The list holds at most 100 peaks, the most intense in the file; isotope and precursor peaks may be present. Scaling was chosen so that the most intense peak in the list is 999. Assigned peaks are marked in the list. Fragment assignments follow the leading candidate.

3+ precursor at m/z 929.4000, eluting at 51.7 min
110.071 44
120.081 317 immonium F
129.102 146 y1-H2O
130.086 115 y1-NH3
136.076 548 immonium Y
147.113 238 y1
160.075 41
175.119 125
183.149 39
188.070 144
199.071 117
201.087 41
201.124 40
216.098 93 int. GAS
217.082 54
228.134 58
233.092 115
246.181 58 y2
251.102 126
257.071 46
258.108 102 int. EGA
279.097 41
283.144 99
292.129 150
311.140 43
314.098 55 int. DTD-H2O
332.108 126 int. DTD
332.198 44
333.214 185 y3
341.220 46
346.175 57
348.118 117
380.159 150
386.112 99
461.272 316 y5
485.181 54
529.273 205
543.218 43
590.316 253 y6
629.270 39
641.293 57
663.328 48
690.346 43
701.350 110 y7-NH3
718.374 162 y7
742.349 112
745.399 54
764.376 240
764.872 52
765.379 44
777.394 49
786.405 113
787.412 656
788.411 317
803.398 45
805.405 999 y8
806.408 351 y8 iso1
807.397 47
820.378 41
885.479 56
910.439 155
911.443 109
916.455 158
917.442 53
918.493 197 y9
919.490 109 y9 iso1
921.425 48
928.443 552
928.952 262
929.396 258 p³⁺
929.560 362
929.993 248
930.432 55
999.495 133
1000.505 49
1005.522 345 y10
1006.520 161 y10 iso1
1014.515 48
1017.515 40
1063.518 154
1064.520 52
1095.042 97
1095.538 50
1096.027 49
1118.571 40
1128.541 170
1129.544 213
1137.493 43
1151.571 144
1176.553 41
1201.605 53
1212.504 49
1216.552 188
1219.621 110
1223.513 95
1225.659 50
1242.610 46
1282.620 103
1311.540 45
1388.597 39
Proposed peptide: (carb)-C(cam)YFWDTDYQEGLC(cam)SLSQEGASVK
Certainty: 0.90
Alternative assignments: n/a
PTMs: carbamylation on the N-terminus, carbamidomethylation on C1 and carbamidomethylation on C13; Precursor mass error: +5.2 ppm; Share of listed intensity explained: 39%; From protein: DNA dC->dU-editing enzyme APOBEC-3D (APOBEC3D, Q96AK3); Location: 320-342; Neutral mass: 2785.178 Da; Stretches of unproven order: C1-C13, G19-A20

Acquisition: The biological material was derived from Homo sapiens. Peptide fragmentation: HCD.